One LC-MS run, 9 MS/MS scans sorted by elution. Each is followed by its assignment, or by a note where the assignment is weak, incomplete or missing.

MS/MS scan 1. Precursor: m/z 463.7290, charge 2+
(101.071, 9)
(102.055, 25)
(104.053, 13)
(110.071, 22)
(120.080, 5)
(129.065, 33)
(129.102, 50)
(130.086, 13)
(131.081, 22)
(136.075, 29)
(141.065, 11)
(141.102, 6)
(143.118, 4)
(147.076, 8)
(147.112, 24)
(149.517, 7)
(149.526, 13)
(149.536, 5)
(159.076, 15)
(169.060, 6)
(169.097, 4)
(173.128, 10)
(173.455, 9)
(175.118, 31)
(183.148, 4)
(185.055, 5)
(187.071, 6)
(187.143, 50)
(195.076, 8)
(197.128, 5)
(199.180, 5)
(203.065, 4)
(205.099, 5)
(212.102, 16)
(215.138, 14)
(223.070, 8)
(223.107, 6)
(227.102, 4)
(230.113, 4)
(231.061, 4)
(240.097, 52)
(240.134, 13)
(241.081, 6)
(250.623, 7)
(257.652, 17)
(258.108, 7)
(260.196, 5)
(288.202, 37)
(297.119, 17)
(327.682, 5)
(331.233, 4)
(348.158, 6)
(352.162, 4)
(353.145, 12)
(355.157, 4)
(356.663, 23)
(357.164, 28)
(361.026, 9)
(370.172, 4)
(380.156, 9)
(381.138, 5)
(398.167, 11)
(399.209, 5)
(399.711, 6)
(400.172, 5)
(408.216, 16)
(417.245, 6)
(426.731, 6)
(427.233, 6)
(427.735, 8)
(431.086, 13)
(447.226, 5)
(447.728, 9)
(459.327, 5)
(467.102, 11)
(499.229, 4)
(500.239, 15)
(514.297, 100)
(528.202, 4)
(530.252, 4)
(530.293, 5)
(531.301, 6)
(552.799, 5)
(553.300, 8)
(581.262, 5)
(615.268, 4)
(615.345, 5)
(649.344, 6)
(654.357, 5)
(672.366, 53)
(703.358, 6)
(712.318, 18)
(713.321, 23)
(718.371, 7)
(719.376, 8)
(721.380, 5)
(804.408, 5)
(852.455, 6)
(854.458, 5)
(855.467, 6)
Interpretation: TLPDHMGR (about even)
Fragment ions:
104.053: imm. M
110.071: imm. H
175.118: y1
187.143: a2
197.128: b2-H2O
215.138: b2
250.623: y4^2
348.158: b6^2
356.663: y6^2
500.239: y4
615.268: y5
712.318: y6

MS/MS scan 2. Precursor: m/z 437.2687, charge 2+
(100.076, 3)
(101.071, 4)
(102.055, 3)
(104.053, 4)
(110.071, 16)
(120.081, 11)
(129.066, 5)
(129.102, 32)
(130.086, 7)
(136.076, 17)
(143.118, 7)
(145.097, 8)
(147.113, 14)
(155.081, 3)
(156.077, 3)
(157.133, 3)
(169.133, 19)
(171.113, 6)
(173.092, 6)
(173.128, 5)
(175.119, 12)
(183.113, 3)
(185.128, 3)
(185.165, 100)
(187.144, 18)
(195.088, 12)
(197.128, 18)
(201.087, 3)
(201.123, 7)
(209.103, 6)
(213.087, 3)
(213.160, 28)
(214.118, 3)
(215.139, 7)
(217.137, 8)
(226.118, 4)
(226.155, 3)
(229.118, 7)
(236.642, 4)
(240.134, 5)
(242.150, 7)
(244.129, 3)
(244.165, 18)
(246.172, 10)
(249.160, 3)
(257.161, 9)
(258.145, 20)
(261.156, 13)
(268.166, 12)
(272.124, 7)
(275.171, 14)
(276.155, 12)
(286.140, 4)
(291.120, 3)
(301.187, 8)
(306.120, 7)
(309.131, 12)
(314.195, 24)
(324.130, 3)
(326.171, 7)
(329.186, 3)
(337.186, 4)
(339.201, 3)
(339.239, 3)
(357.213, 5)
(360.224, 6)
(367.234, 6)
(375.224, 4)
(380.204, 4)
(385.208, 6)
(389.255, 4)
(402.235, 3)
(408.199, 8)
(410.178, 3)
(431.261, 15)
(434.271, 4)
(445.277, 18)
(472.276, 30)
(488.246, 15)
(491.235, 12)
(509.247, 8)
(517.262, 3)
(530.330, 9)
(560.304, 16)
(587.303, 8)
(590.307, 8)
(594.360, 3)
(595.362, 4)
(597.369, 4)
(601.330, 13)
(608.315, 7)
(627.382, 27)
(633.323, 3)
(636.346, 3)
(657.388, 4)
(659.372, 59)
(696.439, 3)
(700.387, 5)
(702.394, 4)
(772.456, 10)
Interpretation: VIVDGLQK selected as M+2 (almost certain)
Fragment ions:
101.071: imm. Q
129.102: y1-H2O
130.086: y1-NH3
147.113: y1
185.165: a2
213.160: b2
257.161: y2-H2O
258.145: y2-NH3
272.124: VDG internal
275.171: y2
286.140: DGL internal
385.208: IVDG internal
445.277: y4
560.304: y5
659.372: y6
772.456: y7

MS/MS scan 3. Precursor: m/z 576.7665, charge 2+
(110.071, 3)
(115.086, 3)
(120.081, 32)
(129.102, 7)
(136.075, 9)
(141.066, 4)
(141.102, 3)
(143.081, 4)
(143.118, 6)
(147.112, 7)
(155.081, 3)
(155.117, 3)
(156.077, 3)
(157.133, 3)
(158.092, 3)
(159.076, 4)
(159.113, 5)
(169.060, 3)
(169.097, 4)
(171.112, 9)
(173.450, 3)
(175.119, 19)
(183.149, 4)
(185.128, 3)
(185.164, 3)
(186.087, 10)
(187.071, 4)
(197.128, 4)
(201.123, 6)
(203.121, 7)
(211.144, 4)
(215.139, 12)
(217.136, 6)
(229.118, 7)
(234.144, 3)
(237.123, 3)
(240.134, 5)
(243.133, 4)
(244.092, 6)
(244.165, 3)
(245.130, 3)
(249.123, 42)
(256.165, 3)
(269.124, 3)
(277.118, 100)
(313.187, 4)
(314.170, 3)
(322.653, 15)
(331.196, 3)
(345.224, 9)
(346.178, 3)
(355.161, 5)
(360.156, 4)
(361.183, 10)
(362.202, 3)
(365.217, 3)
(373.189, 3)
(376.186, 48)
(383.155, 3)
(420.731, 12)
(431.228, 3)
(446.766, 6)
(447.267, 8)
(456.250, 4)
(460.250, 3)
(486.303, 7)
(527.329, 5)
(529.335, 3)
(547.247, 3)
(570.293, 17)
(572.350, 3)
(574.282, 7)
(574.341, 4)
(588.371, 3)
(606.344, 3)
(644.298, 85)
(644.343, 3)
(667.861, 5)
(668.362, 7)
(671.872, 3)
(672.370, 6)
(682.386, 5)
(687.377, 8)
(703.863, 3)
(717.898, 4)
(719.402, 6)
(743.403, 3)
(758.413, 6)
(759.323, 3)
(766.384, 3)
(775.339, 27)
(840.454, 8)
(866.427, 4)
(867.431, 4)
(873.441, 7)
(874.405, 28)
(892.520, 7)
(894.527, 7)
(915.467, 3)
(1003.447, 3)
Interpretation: FEVMPADADR selected as M+2 (almost certain)
Fragment ions:
120.081: imm. F
141.102: PA-CO internal
158.092: y1-NH3
159.076: AD-CO internal
169.097: PA internal
175.119: y1
187.071: AD internal
201.123: EV-CO internal
229.118: EV internal
249.123: a2
277.118: b2
322.653: y6^2
355.161: PADA internal
360.156: EVM internal
361.183: y3
376.186: b3
547.247: y5
644.298: y6
775.339: y7
874.405: y8
1003.447: y9

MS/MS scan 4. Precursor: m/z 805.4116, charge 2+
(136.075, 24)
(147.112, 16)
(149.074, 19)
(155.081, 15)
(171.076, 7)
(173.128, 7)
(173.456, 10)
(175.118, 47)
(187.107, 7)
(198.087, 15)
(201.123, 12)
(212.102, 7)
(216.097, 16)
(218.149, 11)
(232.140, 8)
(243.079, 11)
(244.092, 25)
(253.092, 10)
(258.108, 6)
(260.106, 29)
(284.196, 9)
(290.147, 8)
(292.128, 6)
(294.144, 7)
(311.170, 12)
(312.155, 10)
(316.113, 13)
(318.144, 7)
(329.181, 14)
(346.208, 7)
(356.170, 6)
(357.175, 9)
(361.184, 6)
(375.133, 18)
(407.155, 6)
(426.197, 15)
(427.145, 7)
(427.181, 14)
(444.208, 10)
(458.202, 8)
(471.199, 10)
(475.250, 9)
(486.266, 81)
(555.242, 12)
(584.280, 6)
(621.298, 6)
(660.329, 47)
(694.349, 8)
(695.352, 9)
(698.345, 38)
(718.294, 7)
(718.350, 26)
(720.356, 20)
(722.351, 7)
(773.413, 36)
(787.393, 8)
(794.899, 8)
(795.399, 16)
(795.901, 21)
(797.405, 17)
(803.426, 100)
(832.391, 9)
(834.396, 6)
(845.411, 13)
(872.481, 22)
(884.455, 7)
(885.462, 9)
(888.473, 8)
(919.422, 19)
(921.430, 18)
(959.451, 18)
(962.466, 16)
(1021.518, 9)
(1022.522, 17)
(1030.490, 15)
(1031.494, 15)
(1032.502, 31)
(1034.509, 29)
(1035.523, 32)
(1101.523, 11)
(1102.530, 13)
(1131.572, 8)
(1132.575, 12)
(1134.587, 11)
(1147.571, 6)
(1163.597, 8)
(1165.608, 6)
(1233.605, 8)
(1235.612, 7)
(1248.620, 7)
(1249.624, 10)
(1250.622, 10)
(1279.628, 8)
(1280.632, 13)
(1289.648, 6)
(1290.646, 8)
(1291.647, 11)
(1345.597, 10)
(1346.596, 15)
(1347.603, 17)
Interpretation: QSLDQYVIGQEQAK selected as M+3 (almost certain)
Fragment ions:
136.075: imm. Y
147.112: y1
198.087: b2-H2O
201.123: y2-NH3
216.097: b2
218.149: y2
311.170: b3-H2O
312.155: b3-NH3
329.181: b3
346.208: y3
357.175: LDQ internal
407.155: DQY internal
426.197: b4-H2O
427.181: b4-NH3
444.208: b4
475.250: y4
555.242: b5-NH3
660.329: y6
773.413: y7
794.899: precursor-H2O^2
795.399: precursor-NH3^2
795.901: precursor-NH3^2 M+1
834.396: b7
872.481: y8
1163.597: y10

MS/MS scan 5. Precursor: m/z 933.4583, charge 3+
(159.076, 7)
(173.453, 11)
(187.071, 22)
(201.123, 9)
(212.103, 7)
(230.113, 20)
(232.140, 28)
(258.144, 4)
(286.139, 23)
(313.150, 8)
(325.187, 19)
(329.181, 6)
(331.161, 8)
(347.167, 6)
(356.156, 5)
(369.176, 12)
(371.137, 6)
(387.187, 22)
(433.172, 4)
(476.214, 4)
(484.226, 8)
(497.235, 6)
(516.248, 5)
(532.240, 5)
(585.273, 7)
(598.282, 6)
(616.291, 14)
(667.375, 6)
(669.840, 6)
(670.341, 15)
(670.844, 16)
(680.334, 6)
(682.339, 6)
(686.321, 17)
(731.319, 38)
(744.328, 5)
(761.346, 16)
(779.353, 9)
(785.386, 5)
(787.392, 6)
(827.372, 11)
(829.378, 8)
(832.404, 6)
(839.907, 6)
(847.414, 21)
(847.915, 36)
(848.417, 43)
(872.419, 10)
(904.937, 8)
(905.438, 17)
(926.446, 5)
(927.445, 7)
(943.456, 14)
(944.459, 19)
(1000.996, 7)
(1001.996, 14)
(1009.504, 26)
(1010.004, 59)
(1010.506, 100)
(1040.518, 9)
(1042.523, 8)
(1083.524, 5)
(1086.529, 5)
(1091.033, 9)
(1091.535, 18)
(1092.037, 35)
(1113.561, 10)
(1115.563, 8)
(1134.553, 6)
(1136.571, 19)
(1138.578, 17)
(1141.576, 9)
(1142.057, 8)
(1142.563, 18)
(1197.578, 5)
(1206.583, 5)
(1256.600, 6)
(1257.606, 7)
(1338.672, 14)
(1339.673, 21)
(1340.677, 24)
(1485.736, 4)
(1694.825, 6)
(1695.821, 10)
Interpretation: GEVTQTYPLNPNGSPQGIASVTTHDGR selected as M+2 (more likely than not) or GEVTQTYPLNPN[Deamidated]GSPQGIASVTTHDGR selected as M+1 (less likely)
The extra dalton could be deamidation or an isotope peak.
Fragment ions for the first candidate:
159.076: a2
187.071: b2
232.140: y2
258.144: a3
286.139: b3
313.150: SPQ internal
325.187: PLN internal
329.181: VTQ internal
331.161: TQT internal
347.167: y3
356.156: PNGS internal
369.176: b4-H2O
387.187: b4
484.226: y4
497.235: b5-H2O
585.273: y5
598.282: b6-H2O
616.291: b6
669.840: y13^2
670.341: y13^2 M+1
670.844: y13^2 M+2
686.321: y6
761.346: b7-H2O
779.353: b7
785.386: y7
847.414: y17^2
847.915: y17^2 M+1
848.417: y17^2 M+2
872.419: y8
943.456: y9
944.459: y9 M+1
1000.996: y20-NH3^2
1009.504: y20^2
1010.004: y20^2 M+1
1010.506: y20^2 M+2
1091.033: y21^2
1091.535: y21^2 M+1
1092.037: y21^2 M+2
1113.561: y11
1338.672: y13
1339.673: y13 M+1
1340.677: y13 M+2

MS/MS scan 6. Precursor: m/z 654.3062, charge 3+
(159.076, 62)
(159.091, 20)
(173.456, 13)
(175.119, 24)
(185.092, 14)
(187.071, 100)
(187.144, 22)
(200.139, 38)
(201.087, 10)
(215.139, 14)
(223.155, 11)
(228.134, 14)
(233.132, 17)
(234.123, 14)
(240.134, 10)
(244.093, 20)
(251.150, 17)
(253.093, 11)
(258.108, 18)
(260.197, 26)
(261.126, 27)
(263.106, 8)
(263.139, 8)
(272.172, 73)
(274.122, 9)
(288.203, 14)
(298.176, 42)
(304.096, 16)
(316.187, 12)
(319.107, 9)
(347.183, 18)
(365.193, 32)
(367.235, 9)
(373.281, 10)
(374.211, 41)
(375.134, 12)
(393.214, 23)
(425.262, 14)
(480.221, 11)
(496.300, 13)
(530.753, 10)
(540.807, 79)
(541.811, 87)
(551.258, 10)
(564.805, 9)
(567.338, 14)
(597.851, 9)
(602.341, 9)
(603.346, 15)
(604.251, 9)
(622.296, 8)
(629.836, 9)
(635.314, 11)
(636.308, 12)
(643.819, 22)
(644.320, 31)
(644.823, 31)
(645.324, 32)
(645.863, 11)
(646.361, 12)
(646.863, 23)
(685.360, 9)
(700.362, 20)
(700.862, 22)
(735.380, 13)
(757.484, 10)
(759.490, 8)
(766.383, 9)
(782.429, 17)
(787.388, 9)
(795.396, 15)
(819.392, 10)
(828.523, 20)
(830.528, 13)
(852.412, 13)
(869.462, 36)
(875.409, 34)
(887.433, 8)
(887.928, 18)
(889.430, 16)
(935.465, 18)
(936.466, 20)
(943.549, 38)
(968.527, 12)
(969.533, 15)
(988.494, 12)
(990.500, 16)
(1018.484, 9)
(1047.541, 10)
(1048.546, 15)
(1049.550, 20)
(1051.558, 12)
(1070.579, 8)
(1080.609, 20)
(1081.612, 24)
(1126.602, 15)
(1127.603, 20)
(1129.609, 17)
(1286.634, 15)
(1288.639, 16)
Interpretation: GEADGMIC[Carbamidomethyl]GTVSNTAAHLR selected as M+1 (almost certain)
Fragment ions:
159.076: a2
175.119: y1
187.071: b2
244.093: ADG internal
258.108: b3
288.203: y2
304.096: DGM internal
319.107: C[Carbamidomethyl]GT internal
375.134: ADGM internal
425.262: y3
496.300: y4
567.338: y5
635.314: y12-NH3^2
643.819: y12^2
644.320: y12^2 M+1
644.823: y12^2 M+2
645.324: y12^2 M+3
700.362: y13^2
700.862: y13^2 M+1
782.429: y7
869.462: y8
887.433: y17^2
887.928: y17^2 M+1
968.527: y9
969.533: y9 M+1
1051.558: y10-H2O
1126.602: y11
1127.603: y11 M+1
1286.634: y12

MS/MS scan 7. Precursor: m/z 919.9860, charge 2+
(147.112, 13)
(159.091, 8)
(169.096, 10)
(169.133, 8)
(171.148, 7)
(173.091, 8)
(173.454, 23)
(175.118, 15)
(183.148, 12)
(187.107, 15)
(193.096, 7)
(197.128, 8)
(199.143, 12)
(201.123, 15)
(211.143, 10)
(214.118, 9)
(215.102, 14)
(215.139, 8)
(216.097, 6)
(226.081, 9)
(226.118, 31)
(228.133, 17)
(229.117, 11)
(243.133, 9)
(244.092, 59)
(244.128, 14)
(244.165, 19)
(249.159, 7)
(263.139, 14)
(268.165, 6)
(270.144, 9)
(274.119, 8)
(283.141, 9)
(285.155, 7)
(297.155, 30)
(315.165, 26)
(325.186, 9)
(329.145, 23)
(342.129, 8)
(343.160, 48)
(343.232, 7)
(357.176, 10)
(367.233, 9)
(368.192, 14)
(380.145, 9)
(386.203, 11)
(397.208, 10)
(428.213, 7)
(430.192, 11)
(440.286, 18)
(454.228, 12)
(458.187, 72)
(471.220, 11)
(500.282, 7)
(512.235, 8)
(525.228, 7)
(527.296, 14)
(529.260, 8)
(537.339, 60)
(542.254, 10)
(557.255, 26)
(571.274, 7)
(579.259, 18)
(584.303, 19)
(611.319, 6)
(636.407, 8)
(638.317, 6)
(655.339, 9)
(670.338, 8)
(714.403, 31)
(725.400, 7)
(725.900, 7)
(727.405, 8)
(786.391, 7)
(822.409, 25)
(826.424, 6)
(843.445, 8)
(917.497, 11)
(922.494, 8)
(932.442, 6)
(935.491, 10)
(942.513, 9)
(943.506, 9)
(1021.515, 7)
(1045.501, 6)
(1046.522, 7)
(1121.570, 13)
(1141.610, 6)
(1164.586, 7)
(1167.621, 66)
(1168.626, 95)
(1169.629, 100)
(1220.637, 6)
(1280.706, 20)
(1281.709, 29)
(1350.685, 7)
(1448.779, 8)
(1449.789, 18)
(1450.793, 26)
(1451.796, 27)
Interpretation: DVNEVLPQVEPEDLIK selected as M+2 (almost certain)
Fragment ions:
147.112: y1
187.107: a2
215.102: b2
329.145: b3
430.192: a4
458.187: b4
529.260: a5
557.255: b5
670.338: b6
714.403: y6
826.424: y7-NH3
843.445: y7
942.513: y8
1167.621: y10
1168.626: y10 M+1
1169.629: y10 M+2
1280.706: y11
1281.709: y11 M+1

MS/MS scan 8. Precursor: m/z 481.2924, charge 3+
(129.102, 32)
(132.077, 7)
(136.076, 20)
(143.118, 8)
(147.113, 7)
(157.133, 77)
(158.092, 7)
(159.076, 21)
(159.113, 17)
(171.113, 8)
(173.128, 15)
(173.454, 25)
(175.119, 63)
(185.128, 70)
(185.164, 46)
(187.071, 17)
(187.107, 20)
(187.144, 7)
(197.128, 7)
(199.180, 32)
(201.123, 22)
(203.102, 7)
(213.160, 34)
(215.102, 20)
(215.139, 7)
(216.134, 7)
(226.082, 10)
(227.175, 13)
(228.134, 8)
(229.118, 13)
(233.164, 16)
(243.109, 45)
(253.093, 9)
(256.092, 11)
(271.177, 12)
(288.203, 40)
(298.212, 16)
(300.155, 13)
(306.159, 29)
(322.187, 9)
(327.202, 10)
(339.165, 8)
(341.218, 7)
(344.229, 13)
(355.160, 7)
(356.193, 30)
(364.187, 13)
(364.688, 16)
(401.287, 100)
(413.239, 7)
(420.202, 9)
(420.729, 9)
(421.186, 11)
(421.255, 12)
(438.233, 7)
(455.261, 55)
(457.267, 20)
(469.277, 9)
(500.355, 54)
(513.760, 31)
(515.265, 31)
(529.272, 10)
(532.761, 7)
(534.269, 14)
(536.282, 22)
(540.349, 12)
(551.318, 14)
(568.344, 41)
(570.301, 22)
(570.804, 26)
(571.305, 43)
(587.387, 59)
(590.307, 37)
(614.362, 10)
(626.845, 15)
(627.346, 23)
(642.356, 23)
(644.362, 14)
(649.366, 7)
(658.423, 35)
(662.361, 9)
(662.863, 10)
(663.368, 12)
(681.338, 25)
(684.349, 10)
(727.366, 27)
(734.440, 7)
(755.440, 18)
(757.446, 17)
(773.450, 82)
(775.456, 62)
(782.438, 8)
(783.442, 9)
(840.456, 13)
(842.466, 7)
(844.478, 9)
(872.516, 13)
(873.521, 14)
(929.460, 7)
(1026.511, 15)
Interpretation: VLNQLVDASVLLR selected as M+2 (almost certain)
Fragment ions:
158.092: y1-NH3
175.119: y1
185.164: a2
213.160: b2
271.177: y2-NH3
288.203: y2
327.202: b3
341.218: QLV internal
356.193: LNQ internal
401.287: y3
438.233: b4-NH3
455.261: b4
469.277: LNQL internal
500.355: y4
540.349: a5
551.318: b5-NH3
568.344: b5
587.387: y5
614.362: y11^2
658.423: y6
755.440: y7-H2O
773.450: y7
782.438: b7
783.442: b7 M+1
872.516: y8
873.521: y8 M+1

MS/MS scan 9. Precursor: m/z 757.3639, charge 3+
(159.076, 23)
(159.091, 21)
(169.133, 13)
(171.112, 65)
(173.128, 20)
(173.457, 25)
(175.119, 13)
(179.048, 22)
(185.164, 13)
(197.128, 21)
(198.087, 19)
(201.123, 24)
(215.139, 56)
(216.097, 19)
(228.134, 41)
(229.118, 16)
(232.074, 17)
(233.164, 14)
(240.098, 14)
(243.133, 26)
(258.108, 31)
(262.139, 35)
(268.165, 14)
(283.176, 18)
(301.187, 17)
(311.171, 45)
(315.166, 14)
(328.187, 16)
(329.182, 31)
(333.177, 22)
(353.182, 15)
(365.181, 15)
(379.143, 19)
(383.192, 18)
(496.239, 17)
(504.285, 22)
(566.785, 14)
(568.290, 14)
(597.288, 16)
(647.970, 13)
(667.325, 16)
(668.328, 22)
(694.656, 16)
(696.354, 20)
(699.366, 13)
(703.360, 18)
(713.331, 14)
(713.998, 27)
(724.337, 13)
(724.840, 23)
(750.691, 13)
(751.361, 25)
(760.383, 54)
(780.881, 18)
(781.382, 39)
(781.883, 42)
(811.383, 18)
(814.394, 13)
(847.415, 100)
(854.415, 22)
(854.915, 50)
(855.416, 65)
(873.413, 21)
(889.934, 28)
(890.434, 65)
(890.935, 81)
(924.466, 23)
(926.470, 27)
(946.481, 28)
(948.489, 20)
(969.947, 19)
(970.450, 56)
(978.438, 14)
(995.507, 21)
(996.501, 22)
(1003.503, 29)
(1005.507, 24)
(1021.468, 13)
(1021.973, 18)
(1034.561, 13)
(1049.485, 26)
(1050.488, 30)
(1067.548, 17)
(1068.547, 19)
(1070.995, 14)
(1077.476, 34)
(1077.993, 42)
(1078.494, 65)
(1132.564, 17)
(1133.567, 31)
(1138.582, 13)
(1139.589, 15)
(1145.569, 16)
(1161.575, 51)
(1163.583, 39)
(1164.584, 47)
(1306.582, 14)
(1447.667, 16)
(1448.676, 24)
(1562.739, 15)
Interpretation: LGGTC[Carbamidomethyl]AFIDAEHALDVTYADK selected as M+3 (almost certain)
Fragment ions:
171.112: b2
198.087: GGT-H2O internal
216.097: GGT internal
228.134: b3
262.139: y2
301.187: a4
311.171: b4-H2O
315.166: y3-H2O
328.187: LDV internal
329.182: b4
333.177: y3
379.143: C[Carbamidomethyl]AF internal
496.239: y4
566.785: y10^2
597.288: y5
696.354: y6
724.337: y13^2
724.840: y13^2 M+1
750.691: precursor-NH3^3
780.881: y14^2
781.382: y14^2 M+1
781.883: y14^2 M+2
811.383: y7
854.415: y15^2
854.915: y15^2 M+1
855.416: y15^2 M+2
889.934: y16^2
890.434: y16^2 M+1
890.935: y16^2 M+2
924.466: y8
969.947: y17^2
970.450: y17^2 M+1
995.507: y9
1132.564: y10
1133.567: y10 M+1
1447.667: y13
1448.676: y13 M+1

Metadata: For digestion, trypsin was used. For these measurements the instrument was Orbitrap Fusion and fragmentation was done by HCD.